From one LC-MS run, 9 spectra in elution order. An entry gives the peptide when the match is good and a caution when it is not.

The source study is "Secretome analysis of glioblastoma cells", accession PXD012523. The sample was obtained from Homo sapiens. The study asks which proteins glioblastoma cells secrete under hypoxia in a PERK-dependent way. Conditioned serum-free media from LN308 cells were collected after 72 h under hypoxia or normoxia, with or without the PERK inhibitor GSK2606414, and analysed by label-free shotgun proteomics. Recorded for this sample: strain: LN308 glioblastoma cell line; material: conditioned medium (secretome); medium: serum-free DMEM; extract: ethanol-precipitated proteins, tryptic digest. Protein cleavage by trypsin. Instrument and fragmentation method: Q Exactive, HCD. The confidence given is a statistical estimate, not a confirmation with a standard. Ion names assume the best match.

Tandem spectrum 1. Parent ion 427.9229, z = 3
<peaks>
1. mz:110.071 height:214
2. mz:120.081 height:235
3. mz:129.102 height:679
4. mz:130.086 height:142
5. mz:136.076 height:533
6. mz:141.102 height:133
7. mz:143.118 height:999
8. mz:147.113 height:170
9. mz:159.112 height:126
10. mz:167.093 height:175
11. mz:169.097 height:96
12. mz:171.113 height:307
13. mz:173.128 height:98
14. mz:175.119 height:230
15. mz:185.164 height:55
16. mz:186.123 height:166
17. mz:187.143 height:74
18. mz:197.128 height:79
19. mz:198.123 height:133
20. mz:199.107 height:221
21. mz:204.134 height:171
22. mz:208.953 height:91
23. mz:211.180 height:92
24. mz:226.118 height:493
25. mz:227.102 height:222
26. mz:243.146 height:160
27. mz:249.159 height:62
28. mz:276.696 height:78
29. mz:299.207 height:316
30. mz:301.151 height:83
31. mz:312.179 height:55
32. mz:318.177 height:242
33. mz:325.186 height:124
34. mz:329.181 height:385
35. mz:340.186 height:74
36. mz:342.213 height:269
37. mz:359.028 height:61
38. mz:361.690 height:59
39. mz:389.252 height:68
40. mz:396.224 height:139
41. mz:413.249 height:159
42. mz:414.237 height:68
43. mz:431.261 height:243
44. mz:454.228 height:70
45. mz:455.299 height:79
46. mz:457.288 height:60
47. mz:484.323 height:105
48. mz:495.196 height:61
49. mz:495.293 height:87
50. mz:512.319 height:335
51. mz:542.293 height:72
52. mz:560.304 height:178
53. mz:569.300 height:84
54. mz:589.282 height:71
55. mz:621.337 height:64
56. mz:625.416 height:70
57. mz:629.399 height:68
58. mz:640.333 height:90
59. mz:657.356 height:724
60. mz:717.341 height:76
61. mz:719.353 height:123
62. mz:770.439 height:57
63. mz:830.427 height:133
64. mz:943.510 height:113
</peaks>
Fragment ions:
mz,ion
147.113,y1
204.134,y2
318.177,y3
431.261,y4
560.304,y5
657.356,y6
329.181,y6++
770.439,y7
413.249,b4
512.319,b5
129.102,y1-H2O
130.086,y1-NH3
186.123,y2-H2O
301.151,y3-NH3
414.237,y4-NH3
542.293,y5-H2O
640.333,y6-NH3
396.224,b4-NH3
198.123,b4-H2O++
495.293,b5-NH3
484.323,a5
340.186,IPE internal
454.228,PELN internal
Likeliest peptide: [Carbamidomethyl]-AVGKVIPELNGK
Estimated confidence: 55%
Also possible: AVGK[Carbamidomethyl]VIPELNGK - 20%

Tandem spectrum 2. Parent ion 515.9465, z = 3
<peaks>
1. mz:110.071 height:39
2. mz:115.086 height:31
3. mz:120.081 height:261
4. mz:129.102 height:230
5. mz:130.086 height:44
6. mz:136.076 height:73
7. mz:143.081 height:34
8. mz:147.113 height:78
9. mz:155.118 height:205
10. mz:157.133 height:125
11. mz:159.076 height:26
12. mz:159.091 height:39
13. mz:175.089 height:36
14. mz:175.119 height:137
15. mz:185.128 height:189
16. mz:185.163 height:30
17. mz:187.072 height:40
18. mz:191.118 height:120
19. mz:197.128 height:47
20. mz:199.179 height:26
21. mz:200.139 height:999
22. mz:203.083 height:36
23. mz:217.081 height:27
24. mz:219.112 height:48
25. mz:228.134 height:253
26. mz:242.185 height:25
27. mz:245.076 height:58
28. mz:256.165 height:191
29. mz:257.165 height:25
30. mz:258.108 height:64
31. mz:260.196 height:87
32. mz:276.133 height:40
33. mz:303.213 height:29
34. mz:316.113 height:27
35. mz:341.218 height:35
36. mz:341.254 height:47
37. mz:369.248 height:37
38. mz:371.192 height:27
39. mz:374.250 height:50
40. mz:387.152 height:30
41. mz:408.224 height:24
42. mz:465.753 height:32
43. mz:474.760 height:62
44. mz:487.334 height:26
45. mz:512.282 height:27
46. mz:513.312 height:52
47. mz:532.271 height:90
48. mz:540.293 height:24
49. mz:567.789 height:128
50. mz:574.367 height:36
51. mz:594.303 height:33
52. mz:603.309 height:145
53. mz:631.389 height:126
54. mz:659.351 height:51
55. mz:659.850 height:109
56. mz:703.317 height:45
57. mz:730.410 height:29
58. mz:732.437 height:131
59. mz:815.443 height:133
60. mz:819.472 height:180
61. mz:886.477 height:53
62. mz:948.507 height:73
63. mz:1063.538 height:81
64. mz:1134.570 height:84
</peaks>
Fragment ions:
mz,ion
175.119,y1
303.213,y2
374.250,y3
487.334,y4
574.367,y5
631.389,y6
732.437,y7
819.472,y8
948.507,y9
474.760,y9++
1063.538,y10
532.271,y10++
1134.570,y11
567.789,y11++
603.309,y12++
659.850,y13++
228.134,b2
341.218,b3
465.753,y9-H2O++
594.303,y12-H2O++
200.139,a2
115.086,AA-CO internal
143.081,AA internal
157.133,LA-CO internal
159.076,TG internal
185.128,LA internal
187.072,AD internal
217.081,ES internal
245.076,DE internal
256.165,LAA internal
258.108,AAD internal
316.113,ADE internal
369.248,ILAA internal
371.192,LAAD internal
387.152,AADE internal
Likeliest peptide: [Carbamidomethyl]-GILAADESTGSIAKR
Estimated confidence: 65%

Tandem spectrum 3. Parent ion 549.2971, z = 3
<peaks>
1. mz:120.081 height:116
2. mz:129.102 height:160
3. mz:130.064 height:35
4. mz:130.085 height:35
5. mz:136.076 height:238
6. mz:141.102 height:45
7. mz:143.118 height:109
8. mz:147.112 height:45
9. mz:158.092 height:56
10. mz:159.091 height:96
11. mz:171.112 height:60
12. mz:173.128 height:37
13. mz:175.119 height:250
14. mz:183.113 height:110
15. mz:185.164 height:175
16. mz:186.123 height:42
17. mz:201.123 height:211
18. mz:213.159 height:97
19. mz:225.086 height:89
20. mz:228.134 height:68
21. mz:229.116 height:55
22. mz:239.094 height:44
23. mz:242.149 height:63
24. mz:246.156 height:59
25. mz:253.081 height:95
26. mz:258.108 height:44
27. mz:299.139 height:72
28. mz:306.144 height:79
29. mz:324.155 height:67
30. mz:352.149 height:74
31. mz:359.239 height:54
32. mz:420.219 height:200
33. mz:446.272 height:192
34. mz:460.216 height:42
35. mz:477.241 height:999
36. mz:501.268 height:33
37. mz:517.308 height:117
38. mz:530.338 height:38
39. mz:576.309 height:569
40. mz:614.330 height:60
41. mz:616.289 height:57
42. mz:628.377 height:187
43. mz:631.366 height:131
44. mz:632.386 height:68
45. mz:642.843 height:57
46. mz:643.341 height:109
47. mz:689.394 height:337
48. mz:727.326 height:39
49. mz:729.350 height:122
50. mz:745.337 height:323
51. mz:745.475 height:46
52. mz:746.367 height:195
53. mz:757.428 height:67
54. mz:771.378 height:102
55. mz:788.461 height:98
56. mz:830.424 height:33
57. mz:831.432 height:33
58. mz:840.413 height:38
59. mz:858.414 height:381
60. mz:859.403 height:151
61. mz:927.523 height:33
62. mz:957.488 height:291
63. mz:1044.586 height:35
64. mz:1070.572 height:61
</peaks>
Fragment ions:
mz,ion
175.119,y1
420.219,y4
477.241,y5
576.309,y6
689.394,y7
788.461,y8
501.268,b4
616.289,b5
745.337,b6
858.414,b7
957.488,b8
1070.572,b9
158.092,y1-NH3
460.216,y5-NH3
727.326,b6-H2O
840.413,b7-H2O
830.424,a7
185.164,IV-CO internal
201.123,DI-CO internal
213.159,IV internal
229.116,DI internal
831.432,a7 iso1
Likeliest peptide: K[Carbamidomethyl]SDIDEIVLVGGSTR
Estimated confidence: 40%
Also possible: [Carbamidomethyl]-KSDIDEIVLVGGSTR - 20%; KSD[Carbamidomethyl]IDEIVLVGGSTR - 15%

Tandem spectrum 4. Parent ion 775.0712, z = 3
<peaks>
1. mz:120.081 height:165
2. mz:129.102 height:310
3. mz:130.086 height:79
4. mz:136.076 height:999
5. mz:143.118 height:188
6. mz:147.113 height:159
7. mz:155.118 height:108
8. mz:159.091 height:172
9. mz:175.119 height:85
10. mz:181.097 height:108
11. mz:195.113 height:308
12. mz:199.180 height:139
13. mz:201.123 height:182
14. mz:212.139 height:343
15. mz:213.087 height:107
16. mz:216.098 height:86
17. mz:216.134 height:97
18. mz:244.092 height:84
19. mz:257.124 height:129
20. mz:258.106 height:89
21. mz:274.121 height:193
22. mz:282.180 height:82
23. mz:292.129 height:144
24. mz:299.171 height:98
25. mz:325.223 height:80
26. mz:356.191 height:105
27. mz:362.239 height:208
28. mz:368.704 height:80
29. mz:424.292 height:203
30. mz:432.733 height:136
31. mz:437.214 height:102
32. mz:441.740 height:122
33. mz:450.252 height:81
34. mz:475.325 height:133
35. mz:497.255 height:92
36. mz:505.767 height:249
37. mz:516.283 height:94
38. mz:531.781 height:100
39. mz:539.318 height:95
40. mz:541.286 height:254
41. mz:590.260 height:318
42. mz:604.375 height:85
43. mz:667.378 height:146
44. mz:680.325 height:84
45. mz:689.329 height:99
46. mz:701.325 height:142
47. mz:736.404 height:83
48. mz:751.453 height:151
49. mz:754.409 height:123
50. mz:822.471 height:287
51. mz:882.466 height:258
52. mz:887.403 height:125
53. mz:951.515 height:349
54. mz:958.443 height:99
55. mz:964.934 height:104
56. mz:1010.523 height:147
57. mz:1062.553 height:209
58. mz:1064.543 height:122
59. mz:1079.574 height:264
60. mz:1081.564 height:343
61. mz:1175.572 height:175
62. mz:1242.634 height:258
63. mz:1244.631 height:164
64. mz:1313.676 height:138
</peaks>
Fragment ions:
mz,ion
147.113,y1
362.239,y3
475.325,y4
822.471,y7
951.515,y8
1079.574,y9
1242.634,y10
1313.676,y11
155.118,b1
212.139,b2
325.223,b3
424.292,b4
539.318,b5
667.378,b6
754.409,b7
882.466,b8
441.740,b8++
1010.523,b9
505.767,b9++
1081.564,b10
541.286,b10++
1244.631,b11
129.102,y1-H2O
130.086,y1-NH3
1062.553,y9-NH3
531.781,y9-NH3++
195.113,b2-NH3
736.404,b7-H2O
368.704,b7-H2O++
432.733,b8-H2O++
497.255,b9-NH3++
1064.543,b10-NH3
201.123,IS internal
216.098,QS internal
216.134,SK internal
244.092,DQ internal
257.124,QQ internal
292.129,YQ internal
120.081,immonium F
136.076,immonium Y
Likeliest peptide: [Delta:H(2)C(2)]-KGIVDQSQQAYQEAFEISKK
Estimated confidence: 90%
Monoisotopic mass: 2322.1856 Da
Matched intensity: 72%
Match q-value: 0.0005
Order taken from the database: A14-E16, S18-K19

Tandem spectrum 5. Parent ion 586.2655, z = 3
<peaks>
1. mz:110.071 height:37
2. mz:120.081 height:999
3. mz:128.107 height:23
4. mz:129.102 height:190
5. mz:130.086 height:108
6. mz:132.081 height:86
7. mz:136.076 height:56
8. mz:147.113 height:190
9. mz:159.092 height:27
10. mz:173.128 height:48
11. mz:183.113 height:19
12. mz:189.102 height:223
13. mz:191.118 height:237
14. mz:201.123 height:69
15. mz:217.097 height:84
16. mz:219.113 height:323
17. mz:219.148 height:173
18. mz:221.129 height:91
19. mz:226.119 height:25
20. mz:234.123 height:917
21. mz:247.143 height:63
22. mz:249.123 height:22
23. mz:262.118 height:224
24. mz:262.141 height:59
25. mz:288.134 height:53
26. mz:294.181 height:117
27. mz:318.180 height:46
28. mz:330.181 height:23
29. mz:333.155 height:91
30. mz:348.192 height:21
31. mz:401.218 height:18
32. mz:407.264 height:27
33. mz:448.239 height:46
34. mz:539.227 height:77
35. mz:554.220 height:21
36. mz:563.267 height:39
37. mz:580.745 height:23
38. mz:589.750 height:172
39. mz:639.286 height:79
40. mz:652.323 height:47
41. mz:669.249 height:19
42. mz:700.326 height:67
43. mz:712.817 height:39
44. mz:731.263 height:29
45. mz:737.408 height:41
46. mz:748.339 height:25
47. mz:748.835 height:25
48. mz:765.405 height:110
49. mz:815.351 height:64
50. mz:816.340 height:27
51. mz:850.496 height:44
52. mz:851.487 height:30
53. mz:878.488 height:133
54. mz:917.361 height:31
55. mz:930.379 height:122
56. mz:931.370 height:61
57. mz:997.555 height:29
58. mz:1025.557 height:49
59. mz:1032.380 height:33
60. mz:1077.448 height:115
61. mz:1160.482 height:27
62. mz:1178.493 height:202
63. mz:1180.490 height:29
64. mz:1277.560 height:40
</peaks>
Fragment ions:
mz,ion
147.113,y1
262.141,y2
448.239,y4
563.267,y5
700.326,y6
815.351,y7
930.379,y8
1077.448,y9
539.227,y9++
1178.493,y10
589.750,y10++
1277.560,y11
639.286,y11++
712.817,y12++
262.118,b2
333.155,b3
129.102,y1-H2O
130.086,y1-NH3
1160.482,y10-H2O
580.745,y10-H2O++
234.123,a2
173.128,VT-CO internal
183.113,VT-H2O internal
191.118,FA-CO internal
201.123,VT internal
219.113,FA internal
219.148,FV-CO internal
221.129,TF-CO internal
247.143,FV internal
249.123,TF internal
318.180,AFV internal
330.181,FVT-H2O internal
348.192,FVT internal
110.071,immonium H
120.081,immonium F
Likeliest peptide: [Carbamidomethyl]-GFAFVTFDDHDSVDK
Estimated confidence: 70%

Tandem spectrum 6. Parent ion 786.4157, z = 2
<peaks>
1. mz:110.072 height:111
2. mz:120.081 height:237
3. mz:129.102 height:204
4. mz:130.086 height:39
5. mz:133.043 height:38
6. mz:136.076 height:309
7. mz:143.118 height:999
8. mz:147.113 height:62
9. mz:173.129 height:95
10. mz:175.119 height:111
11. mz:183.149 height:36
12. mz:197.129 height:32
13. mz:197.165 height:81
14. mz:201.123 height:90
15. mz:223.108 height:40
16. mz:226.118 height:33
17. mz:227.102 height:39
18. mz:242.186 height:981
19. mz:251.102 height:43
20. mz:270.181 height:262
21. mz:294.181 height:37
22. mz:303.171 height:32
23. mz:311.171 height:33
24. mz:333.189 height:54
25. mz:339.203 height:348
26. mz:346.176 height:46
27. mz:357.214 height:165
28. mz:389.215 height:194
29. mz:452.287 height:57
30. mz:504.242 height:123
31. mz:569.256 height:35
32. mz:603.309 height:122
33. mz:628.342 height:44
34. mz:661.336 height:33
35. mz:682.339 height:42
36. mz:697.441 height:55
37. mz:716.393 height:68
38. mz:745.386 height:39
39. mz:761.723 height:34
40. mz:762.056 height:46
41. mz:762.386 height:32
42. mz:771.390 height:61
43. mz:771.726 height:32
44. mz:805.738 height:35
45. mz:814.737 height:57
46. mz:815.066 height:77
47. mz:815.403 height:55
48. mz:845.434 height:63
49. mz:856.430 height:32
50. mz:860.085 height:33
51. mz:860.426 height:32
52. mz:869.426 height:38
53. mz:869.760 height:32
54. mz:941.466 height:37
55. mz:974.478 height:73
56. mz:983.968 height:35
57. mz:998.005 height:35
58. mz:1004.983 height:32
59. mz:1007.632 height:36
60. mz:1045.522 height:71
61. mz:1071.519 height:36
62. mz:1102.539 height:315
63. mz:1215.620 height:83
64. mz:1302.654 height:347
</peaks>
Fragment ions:
mz,ion
147.113,y1
389.215,y4
504.242,y5
603.309,y6
716.393,y7
845.434,y8
974.478,y9
1045.522,y10
1102.539,y11
1215.620,y12
1302.654,y13
270.181,b2
357.214,b3
129.102,y1-H2O
130.086,y1-NH3
201.123,y2-NH3
339.203,b3-H2O
452.287,b4-H2O
143.118,a1
242.186,a2
Likeliest peptide: [Carbamidomethyl]-LVSIGAEEIVDGNAK
Estimated confidence: 65%

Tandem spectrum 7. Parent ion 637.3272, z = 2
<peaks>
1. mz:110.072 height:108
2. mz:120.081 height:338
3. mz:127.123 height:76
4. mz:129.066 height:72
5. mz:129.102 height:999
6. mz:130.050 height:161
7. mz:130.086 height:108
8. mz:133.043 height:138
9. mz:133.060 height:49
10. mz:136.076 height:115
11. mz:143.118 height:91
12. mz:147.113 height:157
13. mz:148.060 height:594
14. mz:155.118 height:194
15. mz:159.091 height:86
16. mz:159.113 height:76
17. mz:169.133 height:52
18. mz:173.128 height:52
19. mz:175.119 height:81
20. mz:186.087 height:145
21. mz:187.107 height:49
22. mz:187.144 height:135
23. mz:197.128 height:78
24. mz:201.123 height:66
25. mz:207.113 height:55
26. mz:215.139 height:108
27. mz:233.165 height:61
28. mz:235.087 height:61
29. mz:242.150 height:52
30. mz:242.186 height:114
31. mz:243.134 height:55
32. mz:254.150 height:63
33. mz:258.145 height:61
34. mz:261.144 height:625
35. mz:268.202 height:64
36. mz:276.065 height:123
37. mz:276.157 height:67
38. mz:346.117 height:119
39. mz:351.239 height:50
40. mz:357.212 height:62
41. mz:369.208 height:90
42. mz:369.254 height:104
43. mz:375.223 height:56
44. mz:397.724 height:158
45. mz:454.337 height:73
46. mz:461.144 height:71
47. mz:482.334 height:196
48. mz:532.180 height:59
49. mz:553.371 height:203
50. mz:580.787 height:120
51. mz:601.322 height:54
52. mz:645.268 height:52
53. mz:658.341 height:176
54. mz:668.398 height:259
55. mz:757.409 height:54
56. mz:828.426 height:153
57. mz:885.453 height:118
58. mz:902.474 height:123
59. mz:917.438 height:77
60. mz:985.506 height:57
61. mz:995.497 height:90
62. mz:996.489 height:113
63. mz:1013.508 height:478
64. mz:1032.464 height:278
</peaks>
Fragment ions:
mz,ion
148.060,y1
261.144,y2
155.118,b1
268.202,b2
482.334,b4
553.371,b5
668.398,b6
828.426,b7
885.453,b8
1013.508,b9
130.050,y1-H2O
243.134,y2-H2O
351.239,b3-H2O
995.497,b9-H2O
996.489,b9-NH3
127.123,a1
454.337,a4
346.117,C[Carbamidomethyl]GQ internal
461.144,DC[Carbamidomethyl]GQ internal
133.043,immonium C(cam)
Likeliest peptide: [Delta:H(2)C(2)]-KITIADC[Carbamidomethyl]GQLE
Estimated confidence: 50%

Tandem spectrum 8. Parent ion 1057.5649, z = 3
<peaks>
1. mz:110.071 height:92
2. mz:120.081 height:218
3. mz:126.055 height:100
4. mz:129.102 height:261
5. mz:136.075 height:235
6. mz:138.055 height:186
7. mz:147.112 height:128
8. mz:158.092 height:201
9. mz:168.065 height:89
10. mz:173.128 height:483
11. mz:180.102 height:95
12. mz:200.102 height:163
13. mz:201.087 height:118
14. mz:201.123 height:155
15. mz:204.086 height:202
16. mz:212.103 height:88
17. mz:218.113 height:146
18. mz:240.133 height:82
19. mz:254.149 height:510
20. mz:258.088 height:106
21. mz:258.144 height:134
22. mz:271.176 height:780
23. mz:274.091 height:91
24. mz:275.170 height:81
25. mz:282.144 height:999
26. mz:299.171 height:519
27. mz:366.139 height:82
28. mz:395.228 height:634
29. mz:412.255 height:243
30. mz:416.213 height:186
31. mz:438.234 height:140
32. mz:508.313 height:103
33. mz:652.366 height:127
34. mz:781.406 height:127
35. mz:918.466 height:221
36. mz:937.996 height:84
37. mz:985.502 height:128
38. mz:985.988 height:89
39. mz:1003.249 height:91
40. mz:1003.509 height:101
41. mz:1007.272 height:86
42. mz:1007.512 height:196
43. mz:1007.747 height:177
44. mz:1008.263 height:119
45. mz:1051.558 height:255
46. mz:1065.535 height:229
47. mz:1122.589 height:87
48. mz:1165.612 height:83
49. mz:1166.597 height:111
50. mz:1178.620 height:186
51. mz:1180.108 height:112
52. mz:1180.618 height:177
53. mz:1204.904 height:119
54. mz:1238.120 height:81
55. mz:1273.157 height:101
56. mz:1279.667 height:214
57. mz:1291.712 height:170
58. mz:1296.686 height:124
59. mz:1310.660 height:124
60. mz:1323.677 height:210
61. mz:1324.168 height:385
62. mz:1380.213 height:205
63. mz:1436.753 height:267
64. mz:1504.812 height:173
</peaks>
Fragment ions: -
Likeliest peptide: no reliable match

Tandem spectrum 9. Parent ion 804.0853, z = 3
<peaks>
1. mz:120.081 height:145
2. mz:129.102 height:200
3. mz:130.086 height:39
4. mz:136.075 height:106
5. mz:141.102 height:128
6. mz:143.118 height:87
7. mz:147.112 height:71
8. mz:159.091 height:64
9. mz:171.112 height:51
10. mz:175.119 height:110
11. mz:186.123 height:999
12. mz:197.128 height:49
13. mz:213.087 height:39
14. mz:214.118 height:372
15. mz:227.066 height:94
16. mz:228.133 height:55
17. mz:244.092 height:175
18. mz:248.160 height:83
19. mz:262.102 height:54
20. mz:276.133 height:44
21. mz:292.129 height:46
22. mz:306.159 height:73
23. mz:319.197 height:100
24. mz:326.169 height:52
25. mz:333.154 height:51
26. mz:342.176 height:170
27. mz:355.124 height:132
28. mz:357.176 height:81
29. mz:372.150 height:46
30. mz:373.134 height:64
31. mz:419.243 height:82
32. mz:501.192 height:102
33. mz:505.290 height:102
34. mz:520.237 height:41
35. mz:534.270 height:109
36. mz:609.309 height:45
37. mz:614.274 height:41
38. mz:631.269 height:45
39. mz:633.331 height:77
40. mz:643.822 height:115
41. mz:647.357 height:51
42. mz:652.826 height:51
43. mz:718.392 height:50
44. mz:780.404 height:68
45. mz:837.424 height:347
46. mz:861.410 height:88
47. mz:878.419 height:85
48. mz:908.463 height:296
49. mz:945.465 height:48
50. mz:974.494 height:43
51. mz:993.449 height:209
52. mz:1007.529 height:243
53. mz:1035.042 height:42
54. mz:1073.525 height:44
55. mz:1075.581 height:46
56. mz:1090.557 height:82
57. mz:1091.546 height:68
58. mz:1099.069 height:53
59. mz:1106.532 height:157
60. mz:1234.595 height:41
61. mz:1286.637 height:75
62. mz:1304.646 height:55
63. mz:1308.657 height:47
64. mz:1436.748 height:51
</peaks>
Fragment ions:
mz,ion
147.112,y1
248.160,y2
319.197,y3
633.331,y5
780.404,y6
837.424,y7
908.463,y8
1007.529,y9
1308.657,y12
1436.748,y13
1035.042,y18++
1099.069,y19++
214.118,b2
342.176,b3
861.410,b7
974.494,b8
609.309,b10++
1304.646,b11
652.826,b11++
129.102,y1-H2O
130.086,y1-NH3
1090.557,y19-NH3++
1286.637,b11-H2O
643.822,b11-H2O++
1073.525,b19-NH3++
186.123,a2
143.118,VA-CO internal
171.112,VA internal
228.133,VQ internal
244.092,NE internal
276.133,FQ internal
292.129,QY internal
333.154,GFQ internal
357.176,LNE internal
520.237,YLNE internal
120.081,immonium F
136.075,immonium Y
159.091,immonium W
Likeliest peptide: [Carbamidomethyl]-GVQYLNEIKDSVVAGFQWATK
Estimated confidence: 70%